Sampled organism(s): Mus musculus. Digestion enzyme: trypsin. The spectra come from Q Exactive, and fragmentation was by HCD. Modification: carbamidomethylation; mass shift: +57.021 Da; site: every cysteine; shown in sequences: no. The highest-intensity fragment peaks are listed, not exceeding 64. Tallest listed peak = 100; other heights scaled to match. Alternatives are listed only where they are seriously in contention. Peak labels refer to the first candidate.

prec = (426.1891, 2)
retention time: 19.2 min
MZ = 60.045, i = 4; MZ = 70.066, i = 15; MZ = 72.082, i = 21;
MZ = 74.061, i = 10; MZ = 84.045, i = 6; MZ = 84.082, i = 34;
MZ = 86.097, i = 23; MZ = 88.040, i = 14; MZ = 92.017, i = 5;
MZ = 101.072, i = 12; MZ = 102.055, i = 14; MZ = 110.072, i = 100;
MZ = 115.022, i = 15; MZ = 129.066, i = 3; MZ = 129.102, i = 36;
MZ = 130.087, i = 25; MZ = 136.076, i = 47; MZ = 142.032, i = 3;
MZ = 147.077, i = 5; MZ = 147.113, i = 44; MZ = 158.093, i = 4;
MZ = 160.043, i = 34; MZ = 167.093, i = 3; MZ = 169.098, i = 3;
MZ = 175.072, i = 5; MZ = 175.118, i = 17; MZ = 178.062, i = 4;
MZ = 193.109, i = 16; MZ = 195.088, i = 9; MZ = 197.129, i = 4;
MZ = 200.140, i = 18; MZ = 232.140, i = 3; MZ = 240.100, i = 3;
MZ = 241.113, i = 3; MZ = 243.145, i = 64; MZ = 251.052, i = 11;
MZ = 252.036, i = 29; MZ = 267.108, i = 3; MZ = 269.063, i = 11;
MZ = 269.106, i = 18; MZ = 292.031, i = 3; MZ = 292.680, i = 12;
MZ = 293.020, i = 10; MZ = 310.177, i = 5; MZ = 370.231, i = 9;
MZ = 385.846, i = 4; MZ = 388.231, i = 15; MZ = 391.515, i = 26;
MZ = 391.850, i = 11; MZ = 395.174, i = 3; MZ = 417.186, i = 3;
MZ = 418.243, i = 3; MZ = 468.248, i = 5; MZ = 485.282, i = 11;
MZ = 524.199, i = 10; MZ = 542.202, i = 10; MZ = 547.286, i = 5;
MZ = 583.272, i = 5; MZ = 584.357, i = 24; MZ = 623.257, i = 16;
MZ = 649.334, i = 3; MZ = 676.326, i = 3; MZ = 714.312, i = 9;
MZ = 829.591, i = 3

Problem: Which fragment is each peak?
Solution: 147.11 is y1, 310.18 is y2, 468.25 is y4, 583.27 is y5, 714.31 is y6, 269.11 is b2, 542.20 is b5, 129.10 is y1-H2O, 130.09 is y1-NH3, 524.20 is b5-H2O, 241.11 is a2, 417.19 is precursor-H2O(2+), 74.06 is T immonium, 84.08 is K-NH3 immonium, 88.04 is D immonium, 110.07 is H immonium, 136.08 is Y immonium

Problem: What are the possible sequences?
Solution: HMDGTYK (98%)